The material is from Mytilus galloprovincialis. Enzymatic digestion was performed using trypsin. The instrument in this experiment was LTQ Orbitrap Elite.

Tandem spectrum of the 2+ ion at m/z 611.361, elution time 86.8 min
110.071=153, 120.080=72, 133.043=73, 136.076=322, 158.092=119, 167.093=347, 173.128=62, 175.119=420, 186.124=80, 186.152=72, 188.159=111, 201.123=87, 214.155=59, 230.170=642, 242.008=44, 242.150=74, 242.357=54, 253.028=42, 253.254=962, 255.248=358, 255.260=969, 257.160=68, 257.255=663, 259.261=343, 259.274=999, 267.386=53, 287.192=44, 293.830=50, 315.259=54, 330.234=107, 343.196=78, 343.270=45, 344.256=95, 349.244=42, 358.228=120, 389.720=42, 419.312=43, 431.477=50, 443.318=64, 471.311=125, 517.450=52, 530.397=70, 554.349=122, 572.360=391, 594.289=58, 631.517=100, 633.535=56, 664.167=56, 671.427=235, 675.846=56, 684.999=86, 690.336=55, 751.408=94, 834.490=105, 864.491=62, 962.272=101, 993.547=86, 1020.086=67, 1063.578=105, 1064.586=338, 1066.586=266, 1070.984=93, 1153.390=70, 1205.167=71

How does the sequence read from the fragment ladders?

Since the precursor at m/z 611.361 has charge 2+, its neutral mass is 1220.707 Da.

y ions in order from the C-terminus, measured from water plus a proton (19.018):
y1 175.119: +156.101 = R
y 751.408: +576.289 = a gap, left open
y 864.491: +113.083 = L/I
What remains between the final y ion and the whole peptide (MH+)? 357.22 = a gap that may be Q, or A + G, after taking off the terminal +229.16 (this step gives no order)

Here is the b series, read from the N-terminus and starting from a proton (1.007):
b1 287.192: +286.185 = G with the terminal +229.16
b2 358.228: +71.036 = A
b3 471.311: +113.083 = L/I
b4 572.360: +101.049 = T
b5 671.427: +99.067 = V
b6 834.490: +163.063 = Y
Difference between MH+ less water and the last b ion: 369.21 = a gap, left open

From b 834.490, y 175.119 and the neutral mass: 213.11 = a gap that may be G + R, or N + V (this step gives no order)

So far the sequence reads (tmt)-GALTVY[213.11]R, with masses in place of the unread parts. L = Leu or Ile.

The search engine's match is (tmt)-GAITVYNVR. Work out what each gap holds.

The gap of 213.11 is NV, calculated 213.111.
Its calculated mass is 1220.708 Da, and the precursor gives 1220.707.

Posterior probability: 0.99
Annotation: 136.08: immonium Y, 158.09: y1-17, 175.12: y1, 230.17: whole tag, 257.16: y2-17, 287.19: b1, 330.23: a2, 358.23: b2, 443.32: a3, 471.31: b3, 554.35: b4-18, 572.36: b4, 671.43: b5, 751.41: y6, 834.49: b6, 864.49: y7